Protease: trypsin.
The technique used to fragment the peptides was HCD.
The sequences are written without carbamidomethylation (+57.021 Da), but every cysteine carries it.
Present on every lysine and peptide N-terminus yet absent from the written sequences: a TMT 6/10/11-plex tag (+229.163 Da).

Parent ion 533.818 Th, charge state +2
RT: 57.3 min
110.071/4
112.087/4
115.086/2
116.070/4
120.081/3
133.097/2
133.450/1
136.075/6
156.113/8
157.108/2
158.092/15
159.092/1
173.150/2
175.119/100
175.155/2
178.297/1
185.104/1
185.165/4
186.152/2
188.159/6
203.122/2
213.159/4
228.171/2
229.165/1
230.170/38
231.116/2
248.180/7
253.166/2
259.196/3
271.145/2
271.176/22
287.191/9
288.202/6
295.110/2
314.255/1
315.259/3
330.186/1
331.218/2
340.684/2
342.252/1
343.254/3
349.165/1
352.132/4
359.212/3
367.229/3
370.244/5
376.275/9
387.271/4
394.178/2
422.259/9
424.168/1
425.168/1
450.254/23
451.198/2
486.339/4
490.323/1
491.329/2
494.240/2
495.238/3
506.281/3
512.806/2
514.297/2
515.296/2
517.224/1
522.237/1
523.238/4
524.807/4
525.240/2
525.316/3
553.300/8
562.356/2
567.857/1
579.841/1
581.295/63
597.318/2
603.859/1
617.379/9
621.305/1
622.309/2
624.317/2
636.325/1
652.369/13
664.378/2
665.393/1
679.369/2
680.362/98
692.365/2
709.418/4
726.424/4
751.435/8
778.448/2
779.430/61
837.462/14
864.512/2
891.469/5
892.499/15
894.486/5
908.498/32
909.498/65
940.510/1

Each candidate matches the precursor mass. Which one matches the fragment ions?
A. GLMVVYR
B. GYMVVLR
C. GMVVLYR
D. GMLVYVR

B, that is, GYMVVLR. b and y ions matched: 3 for A, 10 for B, 3 for C and 3 for D.

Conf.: confident, 99%
Interpreted peaks:
| m/z | ion |
|---|---|
| 175.12 | y1 |
| 288.20 | y2 |
| 387.27 | y3 |
| 486.34 | y4 |
| 617.38 | y5 |
| 287.19 | b1 |
| 450.25 | b2 |
| 581.30 | b3 |
| 680.36 | b4 |
| 779.43 | b5 |
| 157.11 | y1-H2O |
| 158.09 | y1-NH3 |
| 271.18 | y2-NH3 |
| 370.24 | y3-NH3 |
| 259.20 | a1 |
| 422.26 | a2 |
| 553.30 | a3 |
| 652.37 | a4 |
| 751.44 | a5 |
| 524.81 | prec-H2O++ |
| 185.17 | int(VL-CO) |
| 203.12 | int(MV-CO) |
| 213.16 | int(VL) |
| 231.12 | int(MV) |
| 295.11 | int(YM) |
| 330.19 | int(MVV) |
| 394.18 | int(YMV) |
| 112.09 | immonium R-NH3 |
| 136.08 | immonium Y |
| 230.17 | tag ion |